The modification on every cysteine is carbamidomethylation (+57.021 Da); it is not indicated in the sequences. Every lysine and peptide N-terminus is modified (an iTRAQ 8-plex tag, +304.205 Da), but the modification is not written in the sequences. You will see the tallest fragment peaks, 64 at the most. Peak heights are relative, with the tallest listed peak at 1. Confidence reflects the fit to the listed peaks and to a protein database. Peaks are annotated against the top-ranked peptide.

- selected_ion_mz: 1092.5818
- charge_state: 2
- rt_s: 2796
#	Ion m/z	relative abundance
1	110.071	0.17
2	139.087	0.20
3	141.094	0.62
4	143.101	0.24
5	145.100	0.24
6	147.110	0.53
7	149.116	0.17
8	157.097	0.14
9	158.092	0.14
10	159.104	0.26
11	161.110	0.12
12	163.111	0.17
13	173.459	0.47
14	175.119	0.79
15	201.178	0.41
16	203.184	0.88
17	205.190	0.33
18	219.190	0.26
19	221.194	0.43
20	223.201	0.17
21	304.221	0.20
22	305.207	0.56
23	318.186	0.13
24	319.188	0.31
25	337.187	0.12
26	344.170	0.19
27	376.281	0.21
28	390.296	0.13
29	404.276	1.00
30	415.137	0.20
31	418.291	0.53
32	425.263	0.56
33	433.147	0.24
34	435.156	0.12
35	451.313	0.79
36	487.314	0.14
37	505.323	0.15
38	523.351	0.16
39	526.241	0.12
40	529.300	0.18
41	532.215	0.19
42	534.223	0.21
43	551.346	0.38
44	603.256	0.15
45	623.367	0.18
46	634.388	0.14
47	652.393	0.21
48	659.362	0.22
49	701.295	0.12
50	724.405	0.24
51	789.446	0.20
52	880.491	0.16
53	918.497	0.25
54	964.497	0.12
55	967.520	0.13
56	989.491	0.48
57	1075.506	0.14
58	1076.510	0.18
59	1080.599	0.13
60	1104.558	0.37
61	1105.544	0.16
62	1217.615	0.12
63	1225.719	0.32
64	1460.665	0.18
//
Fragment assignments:
ion	m/z
y1	451.313
y3	623.367
y4	724.405
y6	880.491
y7	967.520
y8	1080.599
b1	404.276
b2	551.346
b3	652.393
b4	789.446
b5	918.497
b7	1104.558
b8	1217.615
b3-H2O	634.388
a1	376.281
a2	523.351
immonium H	110.071
intact tag	305.207
Peptide candidates: {"VFTHEADLSGVTGDK": "99%"}
PTMs: only the fixed ones
Precursor error: -8.8 ppm
Intensity explained: 31%
Cleavages seen: 11 of 14
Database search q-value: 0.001
Order not fixed by the main ion series: A6-D7, G10-V11, G13-D14

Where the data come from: Sample organism: Sus scrofa domesticus. Recorded for this sample: run type: fraction series; strain: Duroc x Landrace x Large White crossbred; material: longissimus dorsi skeletal muscle; multiplexed diets: control (1.31% lysine), lysine deficiency (0.83% lysine), lysine rescue, pooled reference; fraction: 12. Enzyme used for proteolysis: trypsin. MS/MS on Orbitrap Fusion, fragmentation by HCD.